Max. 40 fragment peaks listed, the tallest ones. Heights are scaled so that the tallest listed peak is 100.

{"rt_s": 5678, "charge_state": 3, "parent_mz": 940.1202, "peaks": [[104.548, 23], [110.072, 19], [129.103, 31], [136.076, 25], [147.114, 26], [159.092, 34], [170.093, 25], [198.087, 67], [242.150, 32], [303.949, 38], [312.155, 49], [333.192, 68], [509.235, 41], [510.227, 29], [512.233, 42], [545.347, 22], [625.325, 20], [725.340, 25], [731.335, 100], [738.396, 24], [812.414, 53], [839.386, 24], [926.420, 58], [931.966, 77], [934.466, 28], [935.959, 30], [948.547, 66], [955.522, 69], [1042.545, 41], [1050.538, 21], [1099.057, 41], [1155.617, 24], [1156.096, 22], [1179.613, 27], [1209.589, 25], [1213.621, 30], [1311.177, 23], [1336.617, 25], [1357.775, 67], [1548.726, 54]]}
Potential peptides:
#1 KPDQAIKGDQFVFYEDWGETMVSK (tentative)
Measured neutral mass: 2817.339 Da
Fragment annotation: {"y1": 147.114, "b23^2": 1336.617, "y1-H2O": 129.103, "imm(Y)": 136.076, "imm(W)": 159.092}

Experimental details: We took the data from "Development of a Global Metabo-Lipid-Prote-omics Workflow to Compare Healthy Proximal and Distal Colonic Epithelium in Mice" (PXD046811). organism=Mus musculus. Digestion enzyme: trypsin. Run on Q Exactive HF-X, fragmented with HCD.